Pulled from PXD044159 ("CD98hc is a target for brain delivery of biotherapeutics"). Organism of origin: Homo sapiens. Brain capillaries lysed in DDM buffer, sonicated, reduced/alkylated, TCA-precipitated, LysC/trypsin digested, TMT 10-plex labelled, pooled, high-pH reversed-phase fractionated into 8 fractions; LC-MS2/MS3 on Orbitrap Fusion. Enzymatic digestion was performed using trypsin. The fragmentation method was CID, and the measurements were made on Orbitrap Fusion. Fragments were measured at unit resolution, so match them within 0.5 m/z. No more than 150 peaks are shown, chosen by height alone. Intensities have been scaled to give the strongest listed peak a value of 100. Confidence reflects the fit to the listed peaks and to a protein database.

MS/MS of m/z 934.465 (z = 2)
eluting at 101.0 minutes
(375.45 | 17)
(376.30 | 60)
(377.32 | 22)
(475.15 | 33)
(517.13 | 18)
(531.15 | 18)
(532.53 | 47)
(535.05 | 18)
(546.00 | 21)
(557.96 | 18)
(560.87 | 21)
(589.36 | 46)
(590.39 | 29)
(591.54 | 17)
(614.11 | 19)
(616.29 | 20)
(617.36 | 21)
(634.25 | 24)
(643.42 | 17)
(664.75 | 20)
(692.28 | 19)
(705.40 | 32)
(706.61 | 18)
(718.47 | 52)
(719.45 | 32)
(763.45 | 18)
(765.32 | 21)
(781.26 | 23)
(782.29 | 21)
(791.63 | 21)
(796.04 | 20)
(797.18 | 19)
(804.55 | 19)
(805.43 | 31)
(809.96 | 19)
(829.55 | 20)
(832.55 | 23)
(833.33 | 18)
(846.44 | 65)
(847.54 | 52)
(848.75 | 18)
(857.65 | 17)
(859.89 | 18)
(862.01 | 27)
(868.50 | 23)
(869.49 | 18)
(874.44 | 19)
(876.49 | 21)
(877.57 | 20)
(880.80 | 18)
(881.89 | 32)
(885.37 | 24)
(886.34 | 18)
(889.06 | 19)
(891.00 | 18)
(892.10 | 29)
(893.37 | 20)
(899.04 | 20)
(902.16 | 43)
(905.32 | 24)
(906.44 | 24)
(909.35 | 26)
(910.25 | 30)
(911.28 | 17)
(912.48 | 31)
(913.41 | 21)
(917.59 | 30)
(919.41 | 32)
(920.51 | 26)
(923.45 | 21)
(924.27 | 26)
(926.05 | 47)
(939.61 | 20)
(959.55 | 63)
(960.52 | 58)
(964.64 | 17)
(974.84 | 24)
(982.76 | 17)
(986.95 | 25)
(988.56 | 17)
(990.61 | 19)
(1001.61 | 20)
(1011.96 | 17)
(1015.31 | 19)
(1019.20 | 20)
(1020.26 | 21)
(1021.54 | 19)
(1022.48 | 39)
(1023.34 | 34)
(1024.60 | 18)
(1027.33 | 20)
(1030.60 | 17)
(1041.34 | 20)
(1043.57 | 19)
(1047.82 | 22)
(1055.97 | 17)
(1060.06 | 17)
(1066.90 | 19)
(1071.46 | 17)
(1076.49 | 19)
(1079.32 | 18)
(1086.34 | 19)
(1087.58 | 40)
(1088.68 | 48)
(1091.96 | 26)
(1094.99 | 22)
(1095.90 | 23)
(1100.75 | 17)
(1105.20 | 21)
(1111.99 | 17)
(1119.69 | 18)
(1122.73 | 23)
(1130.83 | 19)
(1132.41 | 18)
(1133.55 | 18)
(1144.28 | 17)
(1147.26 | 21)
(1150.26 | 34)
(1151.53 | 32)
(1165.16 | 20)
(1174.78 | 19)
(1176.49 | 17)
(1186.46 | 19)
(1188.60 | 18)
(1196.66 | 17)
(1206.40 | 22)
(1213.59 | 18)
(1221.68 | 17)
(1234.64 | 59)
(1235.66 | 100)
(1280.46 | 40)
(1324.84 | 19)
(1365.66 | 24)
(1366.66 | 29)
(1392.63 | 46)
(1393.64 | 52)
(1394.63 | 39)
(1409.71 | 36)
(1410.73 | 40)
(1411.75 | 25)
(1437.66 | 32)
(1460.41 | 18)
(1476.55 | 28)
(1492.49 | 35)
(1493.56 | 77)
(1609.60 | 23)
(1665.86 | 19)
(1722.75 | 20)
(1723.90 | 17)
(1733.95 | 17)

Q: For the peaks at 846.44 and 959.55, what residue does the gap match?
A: The step is 113.11; leucine or isoleucine (L/I) has residue mass 113.08 and matches it.

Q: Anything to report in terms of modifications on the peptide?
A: Yep: carbamidomethylation on C2 and a TMT 6/10/11-plex tag on K14.

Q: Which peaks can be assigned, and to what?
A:
- y1 +K[TMT6plex], 376.30
- y3 +NV, 589.36
- y4 +E, 718.47
- y5 +Q, 846.44
- y6 +L, 959.55
- y7 +Q, 1087.58
- y8 +F, 1234.64
- y9 +M, 1365.66
- b6, 634.25
- b7 +F, 781.26
- b8 +Q, 909.35
- b9 +L, 1022.48
- b12 +QEN, 1393.64
- b13 +V, 1492.49
- b6-H2O, 616.29
- a5 or y2, 475.15
- y1 M+1, 377.32
- y4 M+1, 719.45
- b12 M+1, 1394.63

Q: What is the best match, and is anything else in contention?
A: VC[Carbamidomethyl]GDAMFQLQENVK[TMT6plex] (secure)

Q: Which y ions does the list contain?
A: y1, y3, y4, y5, y6, y7, y8 and y9.

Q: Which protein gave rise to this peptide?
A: Integrin alpha-7 (ITGA7, Q13683), residues 614 to 627.